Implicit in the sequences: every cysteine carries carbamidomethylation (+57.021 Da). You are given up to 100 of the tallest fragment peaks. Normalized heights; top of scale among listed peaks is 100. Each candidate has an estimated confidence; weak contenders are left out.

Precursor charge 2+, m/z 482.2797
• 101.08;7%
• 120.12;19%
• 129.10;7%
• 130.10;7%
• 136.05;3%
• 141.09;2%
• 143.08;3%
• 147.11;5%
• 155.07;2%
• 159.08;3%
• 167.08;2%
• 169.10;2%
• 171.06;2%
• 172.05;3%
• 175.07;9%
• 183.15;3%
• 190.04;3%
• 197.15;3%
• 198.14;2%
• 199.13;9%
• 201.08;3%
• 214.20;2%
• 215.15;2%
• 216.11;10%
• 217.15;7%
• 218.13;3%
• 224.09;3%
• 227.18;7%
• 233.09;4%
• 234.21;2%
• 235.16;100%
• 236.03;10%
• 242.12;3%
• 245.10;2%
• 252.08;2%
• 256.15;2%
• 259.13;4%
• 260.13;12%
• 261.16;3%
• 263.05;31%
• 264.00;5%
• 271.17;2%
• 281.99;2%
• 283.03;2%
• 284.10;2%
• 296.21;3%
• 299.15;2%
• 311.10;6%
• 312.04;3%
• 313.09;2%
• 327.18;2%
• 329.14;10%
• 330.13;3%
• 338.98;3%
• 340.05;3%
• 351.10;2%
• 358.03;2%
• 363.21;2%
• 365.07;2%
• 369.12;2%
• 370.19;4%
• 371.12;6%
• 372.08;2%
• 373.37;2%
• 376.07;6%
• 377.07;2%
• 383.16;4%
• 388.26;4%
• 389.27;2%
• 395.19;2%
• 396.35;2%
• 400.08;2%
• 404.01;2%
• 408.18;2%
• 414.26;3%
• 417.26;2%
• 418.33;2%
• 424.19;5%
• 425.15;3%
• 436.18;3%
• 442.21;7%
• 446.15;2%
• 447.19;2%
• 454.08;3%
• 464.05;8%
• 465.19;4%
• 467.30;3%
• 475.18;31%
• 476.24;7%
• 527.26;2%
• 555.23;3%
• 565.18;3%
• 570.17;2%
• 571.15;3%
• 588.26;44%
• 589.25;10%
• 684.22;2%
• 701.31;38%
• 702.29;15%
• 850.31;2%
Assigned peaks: y1 (147.11) | y2 (260.13) | y4 (475.18) | y5 (588.26) | y6 (701.31) | b2 (263.05) | b3 (376.07) | y2-H2O (242.12) | y3-H2O (370.19) | y3-NH3 (371.12) | a2 (235.16) | b3 M+1 (377.07) | y4 M+1 (476.24) | y5 M+1 (589.25) | y6 M+1 (702.29)
Leading candidate: FN(+0.98)IISQIK
Match probability: 99%
PTMs: deamidation on N2; Calculated mass: 962.5437 Da; Matched intensity: 50%; Backbone bonds with an ion: 5 of 7

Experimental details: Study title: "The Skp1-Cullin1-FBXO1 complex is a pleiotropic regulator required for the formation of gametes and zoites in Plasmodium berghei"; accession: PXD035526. Organism: Plasmodium berghei anka. Fragment masses are of low resolution, good to about 0.5 m/z.